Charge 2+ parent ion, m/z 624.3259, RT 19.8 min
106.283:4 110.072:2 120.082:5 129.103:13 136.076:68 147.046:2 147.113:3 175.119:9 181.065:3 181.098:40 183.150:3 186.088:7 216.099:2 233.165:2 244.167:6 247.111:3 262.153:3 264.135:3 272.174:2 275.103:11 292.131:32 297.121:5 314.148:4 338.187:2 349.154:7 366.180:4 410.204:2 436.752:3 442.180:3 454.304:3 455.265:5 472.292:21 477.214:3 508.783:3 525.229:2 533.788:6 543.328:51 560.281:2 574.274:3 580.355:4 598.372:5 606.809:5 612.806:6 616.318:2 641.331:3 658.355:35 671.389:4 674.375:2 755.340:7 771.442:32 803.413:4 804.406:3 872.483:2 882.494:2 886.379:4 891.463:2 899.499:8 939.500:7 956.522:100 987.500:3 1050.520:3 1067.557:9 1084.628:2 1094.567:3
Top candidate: YQGQLDAPLSR
Probability correct: 99%
Modifications: none; Formula: C54H86N16O18; Precursor mass error: +5.3 ppm; Explained intensity: 70%; Cleavages seen: 8 of 10; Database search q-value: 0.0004; From protein: Probable phosphoglycerate mutase (SAMN02745219_03139, A0A1M6LFJ9); Residues: 22-32; Neutral mass: 1246.637 Da
Peak annotations: imm Y (136.076), y1 (175.119), internal-QG (186.088), y2 (262.153), a2 (264.135), b2-NH3 (275.103), b2 (292.131), internal-QGQ (314.148), b3 (349.154), y4-NH3 (455.265), y4 (472.292), b4 (477.214), y10-H2O²⁺ (533.788), y5 (543.328), y6-NH3 (641.331), y6 (658.355), y7 (771.442), y8 (899.499), y9-NH3 (939.500), y9 (956.522), y10-NH3 (1067.557)

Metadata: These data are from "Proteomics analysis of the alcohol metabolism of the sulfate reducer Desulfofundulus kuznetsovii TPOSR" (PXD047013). Taxon: Desulfofundulus sp. TPOSR. The proteins underwent trypsin digestion. Note that the data were acquired on Orbitrap Exploris 480 with HCD fragmentation.